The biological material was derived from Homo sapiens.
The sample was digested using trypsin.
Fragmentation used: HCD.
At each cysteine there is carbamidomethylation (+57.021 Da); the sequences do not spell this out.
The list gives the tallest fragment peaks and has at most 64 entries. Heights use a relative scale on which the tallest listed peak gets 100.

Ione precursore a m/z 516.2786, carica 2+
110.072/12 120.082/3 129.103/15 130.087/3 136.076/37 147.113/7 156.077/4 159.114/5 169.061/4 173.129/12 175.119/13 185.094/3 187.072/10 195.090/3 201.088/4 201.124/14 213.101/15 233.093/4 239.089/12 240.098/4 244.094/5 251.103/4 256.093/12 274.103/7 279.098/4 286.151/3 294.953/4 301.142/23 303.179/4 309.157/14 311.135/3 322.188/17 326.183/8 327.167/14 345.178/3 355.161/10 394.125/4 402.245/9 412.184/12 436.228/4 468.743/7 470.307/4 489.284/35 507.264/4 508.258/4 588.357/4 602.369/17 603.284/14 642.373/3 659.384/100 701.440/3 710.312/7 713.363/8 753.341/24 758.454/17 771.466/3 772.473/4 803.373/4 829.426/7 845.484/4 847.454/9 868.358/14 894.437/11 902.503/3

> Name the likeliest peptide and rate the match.
EGSVGLSVQR
P(correct): 99%
Alternatives: -

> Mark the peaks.
y1+ at 175.119 | y2+ at 303.179 | y3+ at 402.245 | y4+ at 489.284 | y5+ at 602.369 | y6+ at 659.384 | y7+ at 758.454 | y8+ at 845.484 | y9+ at 902.503 | b2+ at 187.072 | b3+ at 274.103 | y2-NH3+ at 286.151 | b2-H2O+ at 169.061 | b3-H2O+ at 256.093 | b4-H2O+ at 355.161 | b5-H2O+ at 412.184

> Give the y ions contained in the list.
y1, y2, y3, y4, y5, y6, y7, y8 and y9.

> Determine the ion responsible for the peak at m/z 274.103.
Ion: b3+. m/z: 274.103. Corresponds to the first 3 residues (EGS), charge 1+.

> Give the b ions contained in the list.
b2 and b3.

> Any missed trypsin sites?
Count: 0.